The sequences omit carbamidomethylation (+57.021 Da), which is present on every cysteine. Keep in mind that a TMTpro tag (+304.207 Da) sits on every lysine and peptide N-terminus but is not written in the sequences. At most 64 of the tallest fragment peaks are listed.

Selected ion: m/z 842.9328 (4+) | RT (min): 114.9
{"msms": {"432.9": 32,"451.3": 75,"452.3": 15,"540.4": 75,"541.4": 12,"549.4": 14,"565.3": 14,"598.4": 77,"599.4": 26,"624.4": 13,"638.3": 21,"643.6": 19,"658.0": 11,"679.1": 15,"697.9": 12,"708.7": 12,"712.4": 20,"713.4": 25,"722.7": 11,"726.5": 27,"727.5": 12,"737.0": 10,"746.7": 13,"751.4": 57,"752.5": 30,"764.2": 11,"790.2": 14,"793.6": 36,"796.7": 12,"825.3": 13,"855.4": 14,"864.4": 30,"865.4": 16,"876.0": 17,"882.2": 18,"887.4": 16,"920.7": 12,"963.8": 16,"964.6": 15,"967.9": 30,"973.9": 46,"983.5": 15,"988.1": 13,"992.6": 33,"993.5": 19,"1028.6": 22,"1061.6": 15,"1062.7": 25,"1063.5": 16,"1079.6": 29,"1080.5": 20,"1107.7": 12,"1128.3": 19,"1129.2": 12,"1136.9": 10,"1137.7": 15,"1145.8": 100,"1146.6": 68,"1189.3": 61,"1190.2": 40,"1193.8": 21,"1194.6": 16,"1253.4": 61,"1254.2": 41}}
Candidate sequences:
- VSM(ox)ILQSPAFCEELESMIQEQFK, probability 0.99
Modifications: oxidation on M3 | Theoretical neutral mass: 3367.6999 Da | Bond coverage: 13 of 22 | Residues the ladder does not order: V1-M3, P8-F10, C11-L14, S16-I18
Assignments: 451.3 -> y1 | 452.3 -> y1+i | 598.4 -> y2 | 599.4 -> y2+i | 638.3 -> b3 | 658.0 -> y8²⁺ | 726.5 -> y3 | 727.5 -> y3+i | 751.4 -> b4 | 752.5 -> b4+i | 855.4 -> y4 | 864.4 -> b5 | 865.4 -> b5+i | 963.8 -> b14²⁺ | 983.5 -> y5 | 988.1 -> y13²⁺ | 992.6 -> b6 | 993.5 -> b6+i | 1061.6 -> y14²⁺ or b7-H2O | 1079.6 -> b7 | 1080.5 -> b7+i | 1145.8 -> y16²⁺ | 1189.3 -> y17²⁺ | 1193.8 -> b18²⁺ | 1253.4 -> y18²⁺

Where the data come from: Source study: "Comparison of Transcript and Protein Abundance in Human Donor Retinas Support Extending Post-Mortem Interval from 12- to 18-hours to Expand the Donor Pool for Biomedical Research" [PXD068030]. This sample is of Homo sapiens origin. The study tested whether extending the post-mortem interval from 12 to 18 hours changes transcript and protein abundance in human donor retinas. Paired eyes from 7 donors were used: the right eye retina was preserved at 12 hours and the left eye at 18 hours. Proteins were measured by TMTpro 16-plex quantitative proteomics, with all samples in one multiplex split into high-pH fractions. The sample: material: retina (macular punch inferior to fovea); mixed in multiplex: post-mortem interval 12 h and 18 h, 7 donors; fraction: high pH fraction 30% acetonitrile. The enzyme used for digestion was trypsin. Precursors were fragmented using CID; instrument: Orbitrap Eclipse. Fragments were measured at unit resolution, so match them within 0.5 m/z.